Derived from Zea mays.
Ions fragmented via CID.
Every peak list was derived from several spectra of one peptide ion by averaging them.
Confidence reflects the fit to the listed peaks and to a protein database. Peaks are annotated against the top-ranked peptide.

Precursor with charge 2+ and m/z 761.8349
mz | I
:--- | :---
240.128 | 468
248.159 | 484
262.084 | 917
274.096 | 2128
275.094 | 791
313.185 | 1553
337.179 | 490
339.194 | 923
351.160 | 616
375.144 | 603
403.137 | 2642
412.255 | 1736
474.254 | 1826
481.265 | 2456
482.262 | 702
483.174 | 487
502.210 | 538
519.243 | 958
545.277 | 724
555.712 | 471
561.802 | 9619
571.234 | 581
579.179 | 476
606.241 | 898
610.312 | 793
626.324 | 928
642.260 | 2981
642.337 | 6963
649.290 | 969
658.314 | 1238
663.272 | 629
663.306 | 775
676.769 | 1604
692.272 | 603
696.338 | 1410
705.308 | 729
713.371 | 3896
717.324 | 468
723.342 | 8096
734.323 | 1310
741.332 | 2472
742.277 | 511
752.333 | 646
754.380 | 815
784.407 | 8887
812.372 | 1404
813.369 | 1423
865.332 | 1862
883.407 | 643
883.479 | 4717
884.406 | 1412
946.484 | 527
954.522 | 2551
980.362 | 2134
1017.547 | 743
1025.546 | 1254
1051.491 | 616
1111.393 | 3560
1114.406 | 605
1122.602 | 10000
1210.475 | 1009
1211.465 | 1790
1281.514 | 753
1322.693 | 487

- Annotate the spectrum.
    519.243 y5
  705.308 y7 +GE
  865.332 y8 +C(+57.02)
  980.362 y9 +D
  1111.393 y10 +M
  1210.475 y11 +V
  1281.514 y12 +A
  676.769 y13++ +A
  313.185 b4
  412.255 b5 +V
  658.314 b7 +MD
  502.210 y5-NH3
  717.324 y14-H2O++

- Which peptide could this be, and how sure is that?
  AVAAVMDC(+57.02)GEEGSAR - firm

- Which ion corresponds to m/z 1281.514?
  m/z 1281.514 is y12: the last 12 residues (AVMDCGEEGSAR), charge 1+.

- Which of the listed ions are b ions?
  b4, b5 and b7.

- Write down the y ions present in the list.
  y5, y7, y8, y9, y10, y11, y12 and y13.